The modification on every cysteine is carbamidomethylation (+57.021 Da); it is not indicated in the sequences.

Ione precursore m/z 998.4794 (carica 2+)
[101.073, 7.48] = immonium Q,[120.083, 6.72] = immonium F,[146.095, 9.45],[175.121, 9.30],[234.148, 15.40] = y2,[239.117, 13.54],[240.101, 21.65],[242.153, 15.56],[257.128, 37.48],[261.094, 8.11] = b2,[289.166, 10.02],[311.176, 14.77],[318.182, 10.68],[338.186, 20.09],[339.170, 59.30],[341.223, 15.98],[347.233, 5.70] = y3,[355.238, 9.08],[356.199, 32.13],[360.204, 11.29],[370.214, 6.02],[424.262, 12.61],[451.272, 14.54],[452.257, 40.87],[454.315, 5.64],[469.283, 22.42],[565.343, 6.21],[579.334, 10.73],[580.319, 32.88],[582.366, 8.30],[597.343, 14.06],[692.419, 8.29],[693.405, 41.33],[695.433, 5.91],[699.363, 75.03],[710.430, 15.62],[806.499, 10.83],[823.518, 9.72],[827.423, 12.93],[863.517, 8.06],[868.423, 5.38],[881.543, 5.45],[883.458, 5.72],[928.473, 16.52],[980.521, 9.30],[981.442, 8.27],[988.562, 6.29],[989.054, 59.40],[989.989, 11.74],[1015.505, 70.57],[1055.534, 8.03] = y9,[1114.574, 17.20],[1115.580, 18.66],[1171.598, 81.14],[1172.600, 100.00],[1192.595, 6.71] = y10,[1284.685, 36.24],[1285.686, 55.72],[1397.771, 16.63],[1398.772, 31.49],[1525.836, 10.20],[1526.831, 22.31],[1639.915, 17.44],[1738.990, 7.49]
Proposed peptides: {"EMLSDVEHSMTQNFISK": 0.90}
Modifications: none
Chemical formula: C84H134N22O30S2
Bond coverage: 5 of 16
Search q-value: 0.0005
Precursor neutral mass: 1994.944 Da
Residues the ladder does not order: E1-M2, L3-E7, S9-F14, S16-K17
Likely co-fragmented peptide: QQVLQLLGVSTQPNQANR, charge 2, m/z 997.56; its peaks: y1 175.121, b2 257.128, y2 289.166, b3 356.199, y3 360.204, b4 469.283, b5 597.343, y6 699.363, b6 710.430, b7 823.518, y7 827.423, y8 928.473, y9 1015.505, y10 1114.574, y11 1171.598, y12 1284.685, y13 1397.771, y14 1525.836

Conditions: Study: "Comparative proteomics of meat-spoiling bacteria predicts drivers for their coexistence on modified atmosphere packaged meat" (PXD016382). Recorded for this sample: material: bacterial cells; medium: meat simulation medium; time: exponential growth phase. Digestion: trypsin. Spectra were recorded on Q Exactive HF-X using HCD fragmentation.